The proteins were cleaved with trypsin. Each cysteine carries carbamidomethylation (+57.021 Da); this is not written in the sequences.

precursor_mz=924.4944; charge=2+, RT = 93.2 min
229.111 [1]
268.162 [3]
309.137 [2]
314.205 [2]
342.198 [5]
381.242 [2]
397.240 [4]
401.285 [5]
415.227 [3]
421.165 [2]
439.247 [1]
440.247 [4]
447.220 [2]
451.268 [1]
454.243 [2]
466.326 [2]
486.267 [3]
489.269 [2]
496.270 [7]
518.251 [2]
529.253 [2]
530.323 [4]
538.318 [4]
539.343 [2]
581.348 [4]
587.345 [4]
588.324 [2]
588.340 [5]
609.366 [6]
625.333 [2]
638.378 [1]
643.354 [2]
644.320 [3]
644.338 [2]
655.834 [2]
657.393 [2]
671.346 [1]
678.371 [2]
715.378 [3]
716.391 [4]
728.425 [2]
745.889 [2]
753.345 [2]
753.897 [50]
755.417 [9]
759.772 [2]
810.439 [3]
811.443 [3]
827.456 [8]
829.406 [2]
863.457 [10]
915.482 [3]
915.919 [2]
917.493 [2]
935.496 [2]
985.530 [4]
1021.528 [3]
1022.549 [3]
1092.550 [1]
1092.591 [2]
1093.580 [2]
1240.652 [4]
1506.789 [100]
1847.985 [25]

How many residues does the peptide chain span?
The peptide has 17 residues.

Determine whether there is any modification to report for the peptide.
Nope.

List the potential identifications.
1. IDIPVAFASAFEGEIIR: 0.99

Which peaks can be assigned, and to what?
ion	m/z
y3	401.285
y4	530.323
y5	587.345
y6	716.391
y7	863.457
y9	1021.528
y10	1092.550
y12^2+	655.834
y14	1506.789
y14^2+	753.897
y15^2+	810.439
b3	342.198
b4	439.247
b5	538.318
b6	609.366
b8	827.456
b10	985.530
a3	314.205
prec-18^2+	915.482
prec	1847.985
internal PVA	268.162
internal PVAFA	486.267